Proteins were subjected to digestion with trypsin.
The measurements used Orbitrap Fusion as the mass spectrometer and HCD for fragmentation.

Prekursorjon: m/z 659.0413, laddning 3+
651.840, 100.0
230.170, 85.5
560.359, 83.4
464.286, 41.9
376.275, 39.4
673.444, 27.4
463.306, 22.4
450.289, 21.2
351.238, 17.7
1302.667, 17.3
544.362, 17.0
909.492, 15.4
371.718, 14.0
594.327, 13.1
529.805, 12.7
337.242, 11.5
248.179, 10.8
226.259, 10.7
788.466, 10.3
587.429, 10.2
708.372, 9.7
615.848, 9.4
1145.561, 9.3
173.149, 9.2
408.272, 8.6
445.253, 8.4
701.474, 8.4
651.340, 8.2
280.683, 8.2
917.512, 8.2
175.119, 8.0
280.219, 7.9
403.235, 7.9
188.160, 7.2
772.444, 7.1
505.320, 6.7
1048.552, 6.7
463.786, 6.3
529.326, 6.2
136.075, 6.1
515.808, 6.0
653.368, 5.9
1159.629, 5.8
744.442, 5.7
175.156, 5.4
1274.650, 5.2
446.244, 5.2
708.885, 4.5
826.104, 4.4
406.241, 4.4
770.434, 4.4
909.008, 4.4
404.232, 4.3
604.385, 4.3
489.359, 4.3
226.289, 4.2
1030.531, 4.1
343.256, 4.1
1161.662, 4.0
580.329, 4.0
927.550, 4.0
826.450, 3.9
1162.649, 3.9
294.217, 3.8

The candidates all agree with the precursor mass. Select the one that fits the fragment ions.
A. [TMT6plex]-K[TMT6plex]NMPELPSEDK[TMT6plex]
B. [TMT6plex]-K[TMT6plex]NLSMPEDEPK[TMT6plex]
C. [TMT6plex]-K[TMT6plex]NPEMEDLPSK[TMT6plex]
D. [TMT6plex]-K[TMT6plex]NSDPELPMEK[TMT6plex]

Answer: C
Match counts for b and y ions: 8 for A, 6 for B, 18 for C and 7 for D.

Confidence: 0.99
Annotated peaks: intact tag 230.17, y3^2 280.68, b1^2 294.22, b2^2 351.24, y1 376.28, y2 463.31, b4^2 464.29, b5^2 529.81, y3 560.36, b1 587.43, b6^2 594.33, b7^2 651.84, precursor-NH3^3 653.37, y4 673.44, b2 701.47, y5 788.47, y6 917.51, y7 1048.55, y9 1274.65, b7 1302.67